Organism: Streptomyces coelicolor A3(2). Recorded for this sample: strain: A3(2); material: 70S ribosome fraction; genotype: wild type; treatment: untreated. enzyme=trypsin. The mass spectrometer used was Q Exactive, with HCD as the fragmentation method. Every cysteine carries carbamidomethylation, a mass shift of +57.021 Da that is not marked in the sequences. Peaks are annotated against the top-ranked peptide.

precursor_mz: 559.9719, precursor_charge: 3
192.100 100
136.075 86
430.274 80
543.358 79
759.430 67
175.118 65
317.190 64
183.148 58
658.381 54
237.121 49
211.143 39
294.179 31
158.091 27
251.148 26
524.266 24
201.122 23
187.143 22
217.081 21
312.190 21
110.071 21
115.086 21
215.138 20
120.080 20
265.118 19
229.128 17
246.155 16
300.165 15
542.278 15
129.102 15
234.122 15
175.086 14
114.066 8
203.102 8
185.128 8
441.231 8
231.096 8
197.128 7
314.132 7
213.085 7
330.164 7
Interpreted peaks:
immonium Y 136.08
y(1)-NH3 158.09
y(1) 175.12
PL-CO internal 183.15
LA internal 185.13
LT-CO internal 187.14
LT-H2O internal 197.13
TE-CO internal 203.10
PL internal 211.14
TE-H2O internal 213.09
LT internal 215.14
TD internal 217.08
y(2)-NH3 229.13
TE internal 231.10
a(2) 237.12
y(2) 246.16
b(2) 265.12
TPL-H2O internal 294.18
y(3)-NH3 300.17
TPL internal 312.19
y(3) 317.19
LTD internal 330.16
y(4) 430.27
PLTE internal 441.23
PLTET internal 542.28
y(5) 543.36
y(6) 658.38
y(7) 759.43
Likeliest peptide: YTPLTETLTDLLAAR (99%)
Modifications: none; Molecular formula: C75H124N18O25; Calculated mass: 1676.8985 Da; Precursor error: -2.8 ppm; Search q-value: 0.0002; Neutral mass: 1676.894 Da